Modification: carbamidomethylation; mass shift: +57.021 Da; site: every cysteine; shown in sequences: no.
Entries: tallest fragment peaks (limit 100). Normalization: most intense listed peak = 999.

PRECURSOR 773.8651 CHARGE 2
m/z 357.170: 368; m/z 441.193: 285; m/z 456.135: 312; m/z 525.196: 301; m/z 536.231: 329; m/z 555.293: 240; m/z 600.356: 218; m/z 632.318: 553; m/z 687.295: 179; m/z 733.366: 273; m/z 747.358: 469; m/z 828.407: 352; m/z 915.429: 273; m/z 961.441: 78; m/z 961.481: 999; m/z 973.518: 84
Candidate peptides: {"NDQDITIDLENEK": "high"}
Calculated monoisotopic mass: 1545.7158 Da
Precursor mass error: -0.1 ppm
Cleavages seen: 4 of 12
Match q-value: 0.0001
Protein match: DUF6298 domain-containing protein (Fjoh_4090, A5FCG5)
Residues: 1005-1017
Species: Flavobacterium johnsoniae
Residues whose order the peaks leave open: N1-I5, L9-K13
Annotated peaks:
632.318,y5
747.358,y6
961.481,y8
687.295,b6
456.135,b4-NH3

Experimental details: Source organism: Flavobacterium johnsoniae. Conditions of this sample: medium: CYE medium. enzyme=trypsin. The instrument used was timsTOF Pro.